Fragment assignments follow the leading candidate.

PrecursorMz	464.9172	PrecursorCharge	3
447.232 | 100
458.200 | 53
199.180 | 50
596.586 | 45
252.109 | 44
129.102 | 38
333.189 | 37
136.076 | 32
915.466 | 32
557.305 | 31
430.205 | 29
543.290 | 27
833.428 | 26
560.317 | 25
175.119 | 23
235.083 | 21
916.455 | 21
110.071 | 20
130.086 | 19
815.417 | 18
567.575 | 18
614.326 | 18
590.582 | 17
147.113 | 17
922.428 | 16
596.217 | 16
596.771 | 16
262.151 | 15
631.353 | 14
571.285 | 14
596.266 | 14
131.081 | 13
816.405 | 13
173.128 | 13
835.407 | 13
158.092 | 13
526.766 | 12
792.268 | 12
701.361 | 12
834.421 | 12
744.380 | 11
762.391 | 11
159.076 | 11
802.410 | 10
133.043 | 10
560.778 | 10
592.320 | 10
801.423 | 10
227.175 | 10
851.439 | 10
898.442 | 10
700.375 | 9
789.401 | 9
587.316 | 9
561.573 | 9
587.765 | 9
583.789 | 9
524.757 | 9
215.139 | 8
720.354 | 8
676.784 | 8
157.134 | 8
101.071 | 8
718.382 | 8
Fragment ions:
y1 147.113
y7 833.428
b3 333.189
b4 447.232
b5 560.317
b7 789.401
y1-H2O 129.102
y1-NH3 130.086
y7-H2O 815.417
y7-NH3 816.405
b3-H2O^2+ 158.092
b4-NH3 430.205
b5-NH3 543.290
y7 13C 834.421
Candidate sequences:
#1 KGFNLN[+0.9840]NIKSEK, 70%
#2 KGFNLNN[+0.9840]IKSEK, 15%
Same sequence; the site is what is uncertain.
Measured neutral mass: 1391.730 Da

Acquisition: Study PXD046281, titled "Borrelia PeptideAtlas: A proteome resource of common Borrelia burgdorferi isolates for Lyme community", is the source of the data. Taxonomy: Borreliella burgdorferi. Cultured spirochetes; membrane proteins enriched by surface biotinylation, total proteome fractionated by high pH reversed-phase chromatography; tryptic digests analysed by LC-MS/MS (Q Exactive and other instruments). Sample conditions: run type: fraction series; strain: B31-5A4; extract: total proteome, high pH reversed-phase fractionation; fraction: fraction 7.